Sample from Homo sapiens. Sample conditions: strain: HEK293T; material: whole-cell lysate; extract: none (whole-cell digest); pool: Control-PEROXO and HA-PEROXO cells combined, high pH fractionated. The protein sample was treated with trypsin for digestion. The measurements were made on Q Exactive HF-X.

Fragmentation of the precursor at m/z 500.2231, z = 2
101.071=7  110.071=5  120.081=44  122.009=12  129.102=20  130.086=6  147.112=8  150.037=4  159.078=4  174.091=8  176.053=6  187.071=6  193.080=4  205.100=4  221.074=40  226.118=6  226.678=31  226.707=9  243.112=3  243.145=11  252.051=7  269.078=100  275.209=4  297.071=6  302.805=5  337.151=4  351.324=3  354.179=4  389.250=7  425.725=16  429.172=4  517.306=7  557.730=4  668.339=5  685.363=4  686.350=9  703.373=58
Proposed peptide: C[Methylthio]FGEQNKK
ID confidence: 99%
PTMs: methylthio (MMTS) blocking on C1 | Monoisotopic mass: 998.4314 Da | Mass error: +0.3 ppm | Matched intensity: 68% | Cleavages seen: 6 of 7 | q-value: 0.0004 | Protein: Aminoacyl tRNA synthase complex-interacting multifunctional protein 2 (AIMP2, Q13155) | Taxon: Homo sapiens
What each peak is:
101.071=7[imm(Q)]  110.071=5[unknown]  120.081=44[imm(F)]  122.009=12[a1]  129.102=20[y1-H2O]  130.086=6[y1-NH3]  147.112=8[y1]  150.037=4[unknown]  159.078=4[internal GE-CO]  174.091=8[unknown]  176.053=6[unknown]  187.071=6[internal GE]  193.080=4[unknown]  205.100=4[unknown]  221.074=40[unknown]  226.118=6[unknown]  226.678=31[unknown]  226.707=9[unknown]  243.112=3[unknown]  243.145=11[internal NK]  252.051=7[unknown]  269.078=100[a2]  275.209=4[y2]  297.071=6[b2]  302.805=5[unknown]  337.151=4[unknown]  351.324=3[unknown]  354.179=4[unknown]  389.250=7[y3]  425.725=16[y7 2+]  429.172=4[internal GEQN]  517.306=7[y4]  557.730=4[unknown]  668.339=5[unknown]  685.363=4[y6-H2O]  686.350=9[y6-NH3]  703.373=58[y6]